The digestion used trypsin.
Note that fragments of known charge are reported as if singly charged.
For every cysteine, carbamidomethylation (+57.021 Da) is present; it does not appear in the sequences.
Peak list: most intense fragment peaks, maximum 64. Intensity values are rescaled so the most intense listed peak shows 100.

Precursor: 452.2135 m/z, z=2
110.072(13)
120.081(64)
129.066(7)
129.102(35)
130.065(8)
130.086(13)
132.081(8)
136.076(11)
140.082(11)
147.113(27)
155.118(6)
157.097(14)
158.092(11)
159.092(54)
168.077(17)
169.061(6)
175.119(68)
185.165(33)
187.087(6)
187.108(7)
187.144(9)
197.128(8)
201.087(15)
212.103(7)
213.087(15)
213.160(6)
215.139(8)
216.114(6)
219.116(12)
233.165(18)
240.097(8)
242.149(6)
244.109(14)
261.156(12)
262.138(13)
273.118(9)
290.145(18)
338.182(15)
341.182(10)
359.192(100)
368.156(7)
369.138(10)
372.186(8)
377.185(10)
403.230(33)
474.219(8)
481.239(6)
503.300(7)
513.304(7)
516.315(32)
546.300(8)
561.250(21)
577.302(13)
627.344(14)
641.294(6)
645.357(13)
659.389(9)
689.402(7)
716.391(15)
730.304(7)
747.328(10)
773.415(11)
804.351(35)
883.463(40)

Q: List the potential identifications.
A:
#1 VGWSDPDK (prob. 0.99)

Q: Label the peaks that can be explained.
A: 147.113 is y1 +K, 262.138 is y2 +D, 359.192 is y3 +P, 474.219 is y4 +D, 561.250 is y5 +S, 747.328 is y6 +W, 804.351 is y7 +G, 157.097 is b2 +VG, 130.086 is y1-NH3, 341.182 is y3-H2O, 730.304 is y6-NH3, 129.102 is a2, 159.092 is imm. W

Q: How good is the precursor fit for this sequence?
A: Expected m/z 452.2140; deviation -1.0 ppm.